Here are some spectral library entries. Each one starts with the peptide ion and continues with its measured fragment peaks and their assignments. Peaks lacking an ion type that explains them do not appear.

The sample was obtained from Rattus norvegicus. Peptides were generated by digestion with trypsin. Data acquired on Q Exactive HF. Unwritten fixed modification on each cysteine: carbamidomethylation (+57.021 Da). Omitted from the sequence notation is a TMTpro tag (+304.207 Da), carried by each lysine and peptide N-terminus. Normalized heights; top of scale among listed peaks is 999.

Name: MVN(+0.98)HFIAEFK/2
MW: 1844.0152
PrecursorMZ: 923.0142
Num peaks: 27
110.071 61 immonium H
120.081 19 immonium F
305.214 78 whole tag
408.260 19 a1
436.255 85 b1
451.320 83 y1
507.329 12 a2
535.323 48 b2
598.388 82 y2
650.350 178 b3
727.431 60 y3
759.409 33 a4
787.409 157 b4
798.468 116 y4
906.483 59 a5
911.552 82 y5
934.477 151 b5
1019.567 23 a6
1047.562 123 b6
1058.621 68 y6
1118.599 71 b7
1195.679 94 y7
1247.641 89 b8
1310.708 32 y8
1394.710 37 b9
1409.776 19 y9
1845.017 999 p
Match probability: 0.99